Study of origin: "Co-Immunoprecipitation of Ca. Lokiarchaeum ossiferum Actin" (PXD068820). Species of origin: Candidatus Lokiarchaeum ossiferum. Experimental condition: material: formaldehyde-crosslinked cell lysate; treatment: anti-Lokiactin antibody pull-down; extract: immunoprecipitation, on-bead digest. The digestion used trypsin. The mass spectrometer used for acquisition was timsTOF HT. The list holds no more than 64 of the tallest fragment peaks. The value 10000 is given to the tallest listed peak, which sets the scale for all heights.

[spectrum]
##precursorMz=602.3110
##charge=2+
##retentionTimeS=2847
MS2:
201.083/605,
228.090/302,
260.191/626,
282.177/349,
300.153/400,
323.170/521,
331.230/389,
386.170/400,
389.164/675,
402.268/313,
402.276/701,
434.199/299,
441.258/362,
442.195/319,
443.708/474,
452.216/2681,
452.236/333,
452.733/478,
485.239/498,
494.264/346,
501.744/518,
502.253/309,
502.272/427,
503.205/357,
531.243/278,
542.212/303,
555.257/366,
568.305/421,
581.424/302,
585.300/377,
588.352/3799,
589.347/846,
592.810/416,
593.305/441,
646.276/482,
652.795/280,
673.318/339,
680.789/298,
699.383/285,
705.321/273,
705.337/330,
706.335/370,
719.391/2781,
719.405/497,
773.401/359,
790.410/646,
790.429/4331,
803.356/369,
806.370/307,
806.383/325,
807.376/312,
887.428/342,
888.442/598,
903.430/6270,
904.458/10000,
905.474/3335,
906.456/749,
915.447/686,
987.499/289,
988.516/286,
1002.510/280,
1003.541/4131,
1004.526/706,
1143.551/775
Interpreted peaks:
ion	m/z
y3+ +ALK	331.230
y4+ +A	402.268
y5+ +W	588.352
y6+ +M	719.391
y7+ +A	790.429
y8+ +N	904.458
y8++	452.733
y9+ +V	1003.541
y9++	502.272
b3+ +AEV	300.153
b5+ +NA	485.239
y7-NH3+	773.401
y8-NH3+	887.428
p-H2O++	593.305
int(AMW)	389.164
int(NAMW)	503.205
Putative peptide: AEVNAMWAALK
Chance of being right: 99%
Mods: none | Elemental formula: C54H86N14O15S | Calculated mass: 1202.6118 Da | Precursor error: -3.6 ppm | Explained intensity: 49% | Bonds covered: 7 of 10 | Protein's organism: Candidatus Lokiarchaeum